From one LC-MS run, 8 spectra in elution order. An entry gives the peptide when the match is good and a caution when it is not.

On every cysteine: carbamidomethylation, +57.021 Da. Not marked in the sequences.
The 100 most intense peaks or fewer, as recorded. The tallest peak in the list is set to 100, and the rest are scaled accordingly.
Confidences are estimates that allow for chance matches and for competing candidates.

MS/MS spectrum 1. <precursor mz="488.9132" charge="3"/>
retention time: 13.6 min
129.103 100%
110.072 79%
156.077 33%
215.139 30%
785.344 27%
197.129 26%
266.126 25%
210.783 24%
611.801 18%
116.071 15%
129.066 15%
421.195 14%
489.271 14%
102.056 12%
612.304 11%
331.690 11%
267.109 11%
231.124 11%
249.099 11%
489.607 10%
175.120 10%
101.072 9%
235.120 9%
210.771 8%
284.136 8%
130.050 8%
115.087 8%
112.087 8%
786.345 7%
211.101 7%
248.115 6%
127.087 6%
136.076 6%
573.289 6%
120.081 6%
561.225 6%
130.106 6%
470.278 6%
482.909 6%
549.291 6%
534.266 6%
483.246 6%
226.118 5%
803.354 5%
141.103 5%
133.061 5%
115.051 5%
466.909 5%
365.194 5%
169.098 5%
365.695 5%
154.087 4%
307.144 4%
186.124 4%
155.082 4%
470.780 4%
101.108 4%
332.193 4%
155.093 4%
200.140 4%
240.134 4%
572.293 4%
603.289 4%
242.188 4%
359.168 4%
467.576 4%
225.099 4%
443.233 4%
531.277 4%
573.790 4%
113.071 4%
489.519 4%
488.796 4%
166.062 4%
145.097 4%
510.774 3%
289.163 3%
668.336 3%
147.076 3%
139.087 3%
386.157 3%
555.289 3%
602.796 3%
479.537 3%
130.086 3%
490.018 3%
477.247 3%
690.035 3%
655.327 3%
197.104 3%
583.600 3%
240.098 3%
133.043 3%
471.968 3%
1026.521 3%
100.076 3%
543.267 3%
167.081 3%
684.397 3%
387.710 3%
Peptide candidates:
- EISDRSDLKHQH | confident
Explained peaks:
- Imm-Q, 101.072
- Imm-K, 101.108
- a1, 102.056
- Imm-H, 110.072
- Imm-R-NH3, 112.087
- y1, 156.077
- y3++, 211.101
- a2, 215.139
- y2-H2O, 266.126
- y2-NH3, 267.109
- y2, 284.136
- y5++, 331.690
- y5++ isotope, 332.193
- internal-SDR, 359.168
- y3, 421.195
- prec-H2O+++, 482.909
- prec-H2O+++ isotope, 483.246
- y8++, 510.774
- y4-H2O, 531.277
- y4, 549.291
- y10-H2O++, 602.796
- y10-NH3++, 603.289
- y10++, 611.801
- y10++ isotope, 612.304
- b11++, 655.327
- y11++, 668.336
- b7-H2O, 785.344
- b7-H2O isotope, 786.345
- b7, 803.354
- b9-H2O, 1026.521

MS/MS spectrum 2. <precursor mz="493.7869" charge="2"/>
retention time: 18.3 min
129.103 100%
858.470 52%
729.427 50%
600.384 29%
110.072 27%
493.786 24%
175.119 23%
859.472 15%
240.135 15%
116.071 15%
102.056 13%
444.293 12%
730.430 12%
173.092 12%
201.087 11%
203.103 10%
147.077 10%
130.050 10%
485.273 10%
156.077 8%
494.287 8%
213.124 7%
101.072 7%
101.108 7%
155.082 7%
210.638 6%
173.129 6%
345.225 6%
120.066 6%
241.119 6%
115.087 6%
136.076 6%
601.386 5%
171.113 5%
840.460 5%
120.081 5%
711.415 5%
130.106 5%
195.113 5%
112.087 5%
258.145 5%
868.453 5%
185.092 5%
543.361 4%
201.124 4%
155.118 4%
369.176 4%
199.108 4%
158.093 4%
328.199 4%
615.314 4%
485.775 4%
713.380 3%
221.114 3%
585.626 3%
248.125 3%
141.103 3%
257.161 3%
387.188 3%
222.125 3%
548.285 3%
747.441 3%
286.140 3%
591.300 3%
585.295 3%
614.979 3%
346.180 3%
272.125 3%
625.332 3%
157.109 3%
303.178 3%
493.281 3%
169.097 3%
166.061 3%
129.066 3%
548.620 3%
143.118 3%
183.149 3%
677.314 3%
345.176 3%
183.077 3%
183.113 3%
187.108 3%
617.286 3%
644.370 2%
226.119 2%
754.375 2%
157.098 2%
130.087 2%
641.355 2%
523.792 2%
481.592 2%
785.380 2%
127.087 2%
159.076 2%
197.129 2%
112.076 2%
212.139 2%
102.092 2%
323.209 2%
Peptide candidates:
- KEEGVVAVR | confident
Explained peaks:
- a1, 101.108
- Imm-E, 102.056
- Imm-R-NH3, 112.087
- y1-H2O, 157.109
- y1-NH3, 158.093
- y1, 175.119
- b2-H2O, 240.135
- b2-NH3, 241.119
- y2-NH3, 257.161
- b2, 258.145
- internal-EGV, 286.140
- y3-NH3, 328.199
- y3, 345.225
- b3-H2O, 369.176
- b3, 387.188
- y4, 444.293
- prec-NH3++, 485.273
- prec-NH3++ isotope, 485.775
- prec++, 493.786
- prec++ isotope, 494.287
- y5, 543.361
- y6, 600.384
- y6 isotope, 601.386
- y7-H2O, 711.415
- b7, 713.380
- y7, 729.427
- y7 isotope, 730.430
- y8-H2O, 840.460
- y8, 858.470
- y8 isotope, 859.472

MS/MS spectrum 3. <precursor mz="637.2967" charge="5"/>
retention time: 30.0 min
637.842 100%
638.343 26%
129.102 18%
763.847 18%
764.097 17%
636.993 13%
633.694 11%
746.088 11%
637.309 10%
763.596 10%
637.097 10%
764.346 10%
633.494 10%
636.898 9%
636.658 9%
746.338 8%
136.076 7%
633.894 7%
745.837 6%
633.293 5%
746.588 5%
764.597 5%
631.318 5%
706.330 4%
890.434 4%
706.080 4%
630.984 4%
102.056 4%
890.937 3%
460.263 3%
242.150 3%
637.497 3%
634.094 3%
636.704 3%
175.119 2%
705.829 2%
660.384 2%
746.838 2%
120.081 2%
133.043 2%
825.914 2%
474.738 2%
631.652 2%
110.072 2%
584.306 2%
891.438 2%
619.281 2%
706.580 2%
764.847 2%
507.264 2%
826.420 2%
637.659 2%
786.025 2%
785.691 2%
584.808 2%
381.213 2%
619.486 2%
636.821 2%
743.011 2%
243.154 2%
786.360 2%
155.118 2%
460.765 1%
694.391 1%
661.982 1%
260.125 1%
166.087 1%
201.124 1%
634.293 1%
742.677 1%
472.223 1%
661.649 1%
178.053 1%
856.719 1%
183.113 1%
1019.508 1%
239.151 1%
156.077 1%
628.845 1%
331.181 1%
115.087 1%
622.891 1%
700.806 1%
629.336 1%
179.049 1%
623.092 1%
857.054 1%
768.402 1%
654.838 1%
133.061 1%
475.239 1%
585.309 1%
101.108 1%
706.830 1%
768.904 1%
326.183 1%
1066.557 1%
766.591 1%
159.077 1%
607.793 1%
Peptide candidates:
- KACPRPDEAGDRAAAAAAYCESAERQMRA isolated at M+3 | probable
Explained peaks:
- a1, 101.108
- Imm-E, 102.056
- Imm-C(cam), 133.043
- Imm-Y, 136.076
- b2-NH3, 183.113
- y5++, 331.181
- y8++, 474.738
- y8++ isotope, 475.239
- prec-NH3^5, 633.293
- prec-NH3^5 isotope, 633.494
- prec-NH3^5 2nd isotope, 633.694
- prec-NH3^5 3rd isotope, 633.894
- y18+++, 661.649
- y18+++ isotope, 661.982
- y11++, 700.806
- y21+++, 742.677
- y21+++ isotope, 743.011
- y22+++, 785.691
- y22+++ isotope, 786.025
- y22+++ 2nd isotope, 786.360
- b18++, 890.434
- b18++ isotope, 890.937
- b18++ 2nd isotope, 891.438

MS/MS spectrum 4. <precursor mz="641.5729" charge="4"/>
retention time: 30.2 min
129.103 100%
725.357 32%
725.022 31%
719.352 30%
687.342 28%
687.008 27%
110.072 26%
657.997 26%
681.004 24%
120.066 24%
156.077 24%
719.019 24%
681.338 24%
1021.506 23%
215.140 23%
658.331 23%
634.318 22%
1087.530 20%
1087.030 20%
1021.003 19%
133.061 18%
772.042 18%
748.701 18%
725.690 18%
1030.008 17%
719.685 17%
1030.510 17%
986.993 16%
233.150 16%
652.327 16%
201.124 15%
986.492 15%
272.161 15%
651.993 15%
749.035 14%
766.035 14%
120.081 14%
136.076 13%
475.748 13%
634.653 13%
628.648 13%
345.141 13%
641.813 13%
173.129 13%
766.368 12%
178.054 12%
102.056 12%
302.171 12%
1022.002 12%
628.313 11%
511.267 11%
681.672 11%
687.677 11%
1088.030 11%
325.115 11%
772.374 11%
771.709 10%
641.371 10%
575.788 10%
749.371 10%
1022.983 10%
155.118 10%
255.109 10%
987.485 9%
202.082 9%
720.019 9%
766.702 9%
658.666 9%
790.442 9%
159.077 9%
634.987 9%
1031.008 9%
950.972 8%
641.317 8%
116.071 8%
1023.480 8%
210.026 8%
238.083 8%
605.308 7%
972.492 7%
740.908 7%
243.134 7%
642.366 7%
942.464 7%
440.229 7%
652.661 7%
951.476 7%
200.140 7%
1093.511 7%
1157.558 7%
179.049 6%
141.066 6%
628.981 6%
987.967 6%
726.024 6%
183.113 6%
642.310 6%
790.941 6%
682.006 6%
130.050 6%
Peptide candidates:
- KAAESERTEAADRVGELSASNASLT | probable
Explained peaks:
- y1-H2O, 102.056
- y1, 120.066
- b2-NH3, 183.113
- b2, 200.140
- y2-H2O, 215.140
- y2, 233.150
- internal-LSA, 272.161
- y3-H2O, 302.171
- b17+++, 605.308
- b18+++, 634.318
- b18+++ isotope, 634.653
- b18+++ 2nd isotope, 634.987
- b19+++, 657.997
- b19+++ isotope, 658.331
- b19+++ 2nd isotope, 658.666
- b20+++, 687.008
- b20+++ isotope, 687.342
- b20+++ 2nd isotope, 687.677
- b21+++, 725.022
- b21+++ isotope, 725.357
- b21+++ 2nd isotope, 725.690
- b21+++ 3rd isotope, 726.024
- b22+++, 748.701
- b22+++ isotope, 749.035
- b22+++ 2nd isotope, 749.371
- b18-NH3++, 942.464
- b18++, 950.972
- b18++ isotope, 951.476
- b19++, 986.492
- b19++ isotope, 986.993
- b20-H2O++, 1021.003
- b20-H2O++ isotope, 1021.506
- b20-H2O++ 2nd isotope, 1022.002
- b20++, 1030.008
- b20++ isotope, 1030.510
- b20++ 2nd isotope, 1031.008
- b21++, 1087.030
- b21++ isotope, 1087.530
- b21++ 2nd isotope, 1088.030

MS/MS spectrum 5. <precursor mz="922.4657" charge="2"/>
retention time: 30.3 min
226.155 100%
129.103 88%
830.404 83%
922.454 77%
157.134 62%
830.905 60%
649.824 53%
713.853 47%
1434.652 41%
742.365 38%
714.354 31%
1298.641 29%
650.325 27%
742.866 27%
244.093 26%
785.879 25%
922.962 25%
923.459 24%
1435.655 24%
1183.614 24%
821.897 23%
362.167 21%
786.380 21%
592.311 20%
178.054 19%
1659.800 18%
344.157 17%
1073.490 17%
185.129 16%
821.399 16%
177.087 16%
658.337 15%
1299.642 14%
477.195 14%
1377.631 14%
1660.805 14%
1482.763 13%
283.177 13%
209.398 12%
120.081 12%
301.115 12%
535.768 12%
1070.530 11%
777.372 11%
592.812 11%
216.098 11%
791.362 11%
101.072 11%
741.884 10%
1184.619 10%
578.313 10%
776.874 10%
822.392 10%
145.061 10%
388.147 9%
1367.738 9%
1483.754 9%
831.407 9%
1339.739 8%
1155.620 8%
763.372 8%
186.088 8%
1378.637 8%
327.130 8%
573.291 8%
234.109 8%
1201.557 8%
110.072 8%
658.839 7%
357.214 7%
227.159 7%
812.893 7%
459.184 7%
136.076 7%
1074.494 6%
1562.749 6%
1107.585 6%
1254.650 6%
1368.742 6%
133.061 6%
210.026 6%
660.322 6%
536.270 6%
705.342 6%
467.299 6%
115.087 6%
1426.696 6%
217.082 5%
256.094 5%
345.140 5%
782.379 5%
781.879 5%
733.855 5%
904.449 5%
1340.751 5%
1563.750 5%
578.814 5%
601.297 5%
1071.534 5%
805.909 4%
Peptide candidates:
- AIPKGPEREEFIDQGSA | confident
Explained peaks:
- Imm-Q, 101.072
- Imm-F, 120.081
- a2, 157.134
- y2, 177.087
- b2, 185.129
- y3-H2O, 216.098
- y3, 234.109
- internal-PKG, 283.177
- internal-DQG, 301.115
- y4-H2O, 344.157
- y4-NH3, 345.140
- y4, 362.167
- internal-DQGS, 388.147
- y5-H2O, 459.184
- b5, 467.299
- y5, 477.195
- b13++, 741.884
- y14++, 781.879
- y14++ isotope, 782.379
- b14++, 805.909
- y15-H2O++, 821.399
- y15-NH3++, 821.897
- y15-NH3++ isotope, 822.392
- y15++, 830.404
- y15++ isotope, 830.905
- y15++ 2nd isotope, 831.407
- b10, 1107.585
- b11, 1254.650
- a12, 1339.739
- a12 isotope, 1340.751
- b12, 1367.738
- b12 isotope, 1368.742
- y12, 1377.631
- y12 isotope, 1378.637
- y13, 1434.652
- y13 isotope, 1435.655
- b13, 1482.763
- b13 isotope, 1483.754
- y14, 1562.749
- y14 isotope, 1563.750
- y15, 1659.800
- y15 isotope, 1660.805

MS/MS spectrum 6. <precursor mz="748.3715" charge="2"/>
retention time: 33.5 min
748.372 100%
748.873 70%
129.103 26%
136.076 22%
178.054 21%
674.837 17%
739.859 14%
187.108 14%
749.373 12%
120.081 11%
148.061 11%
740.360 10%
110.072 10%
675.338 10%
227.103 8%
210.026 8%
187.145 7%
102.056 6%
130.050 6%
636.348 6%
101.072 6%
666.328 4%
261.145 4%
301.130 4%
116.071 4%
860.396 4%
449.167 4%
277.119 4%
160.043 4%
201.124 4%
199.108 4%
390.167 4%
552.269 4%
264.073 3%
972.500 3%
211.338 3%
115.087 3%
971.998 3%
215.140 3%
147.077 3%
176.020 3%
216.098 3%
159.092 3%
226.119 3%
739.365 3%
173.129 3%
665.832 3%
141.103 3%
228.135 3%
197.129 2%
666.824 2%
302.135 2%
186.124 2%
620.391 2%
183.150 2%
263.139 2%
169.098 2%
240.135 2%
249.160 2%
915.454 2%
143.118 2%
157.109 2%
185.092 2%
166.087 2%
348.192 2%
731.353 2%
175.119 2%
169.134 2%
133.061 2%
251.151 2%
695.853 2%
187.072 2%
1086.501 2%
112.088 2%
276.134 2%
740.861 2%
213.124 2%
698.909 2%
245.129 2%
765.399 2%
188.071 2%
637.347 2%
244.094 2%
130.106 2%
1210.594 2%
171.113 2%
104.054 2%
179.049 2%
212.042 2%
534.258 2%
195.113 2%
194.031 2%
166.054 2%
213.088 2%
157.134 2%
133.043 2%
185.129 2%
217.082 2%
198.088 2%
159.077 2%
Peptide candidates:
- REMSLNESRVQF | possible
- REMSINESRVQF | possible
I/L variants: identical fragment masses.
Explained peaks (best match):
- Imm-Q, 101.072
- Imm-E, 102.056
- Imm-M, 104.054
- Imm-R-NH3, 112.088
- Imm-F, 120.081
- y1, 166.087
- y2-H2O, 276.134
- y2-NH3, 277.119
- b9++, 552.269
- y5, 636.348
- y5 isotope, 637.347
- b11++, 665.832
- b6, 731.353
- prec-H2O++, 739.365
- prec-NH3++, 739.859
- prec-NH3++ isotope, 740.360
- prec-NH3++ 2nd isotope, 740.861
- prec++, 748.372
- prec++ isotope, 748.873
- prec++ 2nd isotope, 749.373
- b7, 860.396
- b9-NH3, 1086.501
- y10, 1210.594

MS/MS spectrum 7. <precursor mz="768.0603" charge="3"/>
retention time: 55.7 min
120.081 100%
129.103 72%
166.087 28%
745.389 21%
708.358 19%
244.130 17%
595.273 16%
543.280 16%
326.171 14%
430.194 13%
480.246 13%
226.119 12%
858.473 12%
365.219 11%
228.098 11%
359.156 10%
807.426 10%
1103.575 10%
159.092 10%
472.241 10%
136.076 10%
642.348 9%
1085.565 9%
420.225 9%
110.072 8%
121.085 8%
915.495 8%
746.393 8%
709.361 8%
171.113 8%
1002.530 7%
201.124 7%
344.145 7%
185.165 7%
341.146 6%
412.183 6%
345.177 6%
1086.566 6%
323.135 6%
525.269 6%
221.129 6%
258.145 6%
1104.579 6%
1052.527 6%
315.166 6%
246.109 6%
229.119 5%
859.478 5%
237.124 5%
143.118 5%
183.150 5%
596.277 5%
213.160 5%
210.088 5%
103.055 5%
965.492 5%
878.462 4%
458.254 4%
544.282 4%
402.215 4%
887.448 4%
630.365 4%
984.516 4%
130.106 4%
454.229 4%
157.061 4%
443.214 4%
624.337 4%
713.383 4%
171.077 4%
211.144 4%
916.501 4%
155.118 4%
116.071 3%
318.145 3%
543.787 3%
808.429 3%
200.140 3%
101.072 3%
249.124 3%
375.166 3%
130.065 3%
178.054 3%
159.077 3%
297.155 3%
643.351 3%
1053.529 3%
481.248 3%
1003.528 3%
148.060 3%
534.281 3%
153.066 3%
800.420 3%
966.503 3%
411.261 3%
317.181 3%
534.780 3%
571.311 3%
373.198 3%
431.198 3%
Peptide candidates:
- KFGSPLDIGSTFSSAVIDDKAF | confident
Explained peaks:
- Imm-F, 120.081
- Imm-F isotope, 121.085
- internal-IG-CO, 143.118
- internal-SA, 159.077
- y1, 166.087
- internal-IG, 171.113
- internal-PL-CO, 183.150
- internal-VI-CO, 185.165
- internal-KA, 200.140
- internal-LD-CO, 201.124
- internal-PL, 211.144
- internal-VI, 213.160
- internal-TF-CO, 221.129
- internal-GST-H2O, 228.098
- internal-LD, 229.119
- y2, 237.124
- internal-DK, 244.130
- internal-GST, 246.109
- internal-TF, 249.124
- internal-IGS, 258.145
- internal-DKA, 315.166
- internal-PLD, 326.171
- internal-IDD, 344.145
- internal-SSAV, 345.177
- internal-DDK, 359.156
- y3, 365.219
- b7++, 373.198
- b4-H2O, 402.215
- b4, 420.225
- internal-DDKA, 430.194
- internal-DDKA isotope, 431.198
- internal-VIDD, 443.214
- b9++, 458.254
- internal-IDDK, 472.241
- y4, 480.246
- y4 isotope, 481.248
- y5, 595.273
- y5 isotope, 596.277
- b6, 630.365
- y6, 708.358
- y6 isotope, 709.361
- b7, 745.389
- b7 isotope, 746.393
- y7, 807.426
- y7 isotope, 808.429
- b8, 858.473
- b8 isotope, 859.478
- y8, 878.462
- b9, 915.495
- b9 isotope, 916.501
- y9, 965.492
- y9 isotope, 966.503
- b10-H2O, 984.516
- b10, 1002.530
- b10 isotope, 1003.528
- y10, 1052.527
- y10 isotope, 1053.529
- b11-H2O, 1085.565
- b11-H2O isotope, 1086.566
- b11, 1103.575
- b11 isotope, 1104.579

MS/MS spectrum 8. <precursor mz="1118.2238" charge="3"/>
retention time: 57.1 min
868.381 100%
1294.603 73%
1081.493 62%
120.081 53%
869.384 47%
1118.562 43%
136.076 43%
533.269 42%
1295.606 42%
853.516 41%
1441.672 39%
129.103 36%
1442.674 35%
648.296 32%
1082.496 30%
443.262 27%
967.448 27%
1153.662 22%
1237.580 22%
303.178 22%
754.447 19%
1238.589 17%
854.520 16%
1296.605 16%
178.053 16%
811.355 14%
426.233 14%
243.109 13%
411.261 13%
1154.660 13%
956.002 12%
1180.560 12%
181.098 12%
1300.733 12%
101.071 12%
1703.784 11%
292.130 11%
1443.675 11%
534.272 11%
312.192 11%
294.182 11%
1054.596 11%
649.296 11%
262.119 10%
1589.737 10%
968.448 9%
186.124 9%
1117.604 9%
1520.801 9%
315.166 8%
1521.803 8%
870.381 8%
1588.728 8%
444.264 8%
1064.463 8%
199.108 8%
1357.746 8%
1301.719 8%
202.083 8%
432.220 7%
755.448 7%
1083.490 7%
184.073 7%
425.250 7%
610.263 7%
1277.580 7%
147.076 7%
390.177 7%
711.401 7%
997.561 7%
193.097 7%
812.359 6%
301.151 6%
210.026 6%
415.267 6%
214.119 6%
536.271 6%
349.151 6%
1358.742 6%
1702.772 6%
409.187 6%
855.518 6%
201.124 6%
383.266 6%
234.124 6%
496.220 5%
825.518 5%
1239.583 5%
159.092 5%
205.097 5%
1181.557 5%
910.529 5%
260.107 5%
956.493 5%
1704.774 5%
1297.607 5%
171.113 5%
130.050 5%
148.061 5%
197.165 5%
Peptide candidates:
- KSNLPTLVGSGVFGYQNFFGGVNVGYDTERQ isolated at M+2 | confident
Explained peaks:
- Imm-Q, 101.071
- Imm-F, 120.081
- y1-NH3, 130.050
- Imm-Y, 136.076
- y1, 147.076
- internal-SN-H2O, 184.073
- internal-VN-CO, 186.124
- b2-NH3, 199.108
- internal-SN, 202.083
- internal-FG, 205.097
- internal-VN, 214.119
- internal-NF-CO, 234.124
- internal-QN, 243.109
- internal-NF, 262.119
- internal-YQ, 292.130
- internal-LPT-H2O, 294.182
- internal-VGSG, 301.151
- y2, 303.178
- internal-LPT, 312.192
- internal-SNL, 315.166
- internal-GYQ, 349.151
- internal-QNF, 390.177
- internal-NFF, 409.187
- internal-PTLV, 411.261
- a4, 415.267
- b4-H2O, 425.250
- b4-NH3, 426.233
- y3, 432.220
- b4, 443.262
- b4 isotope, 444.264
- internal-FGYQ, 496.220
- y4, 533.269
- y4 isotope, 534.272
- y5, 648.296
- y5 isotope, 649.296
- b7, 754.447
- b7 isotope, 755.448
- y6, 811.355
- y6 isotope, 812.359
- a8, 825.518
- b8, 853.516
- b8 isotope, 854.520
- b8 2nd isotope, 855.518
- y7, 868.381
- y7 isotope, 869.384
- y7 2nd isotope, 870.381
- b9, 910.529
- y8, 967.448
- y8 isotope, 968.448
- b10, 997.561
- b11, 1054.596
- y9-NH3, 1064.463
- y9, 1081.493
- y9 isotope, 1082.496
- y9 2nd isotope, 1083.490
- b12, 1153.662
- b12 isotope, 1154.660
- y10, 1180.560
- y10 isotope, 1181.557
- y11, 1237.580
- y11 isotope, 1238.589
- y11 2nd isotope, 1239.583
- y12-NH3, 1277.580
- y12, 1294.603
- y12 isotope, 1295.606
- y12 2nd isotope, 1296.605
- y12 3rd isotope, 1297.607
- b13, 1300.733
- b14, 1357.746
- b14 isotope, 1358.742
- y13, 1441.672
- y13 isotope, 1442.674
- y13 2nd isotope, 1443.675
- b15, 1520.801
- b15 isotope, 1521.803
- y14, 1588.728
- y14 isotope, 1589.737
- y15, 1702.772
- y15 isotope, 1703.784
- y15 2nd isotope, 1704.774

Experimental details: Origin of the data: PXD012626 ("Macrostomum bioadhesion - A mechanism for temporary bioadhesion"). This sample is of Macrostomum lignano origin. The sample: strain: DV1; material: tail tissue; extract: deglycosylated. Peptides were generated by digestion with Lys-N. Precursors were fragmented using HCD; instrument: Q Exactive.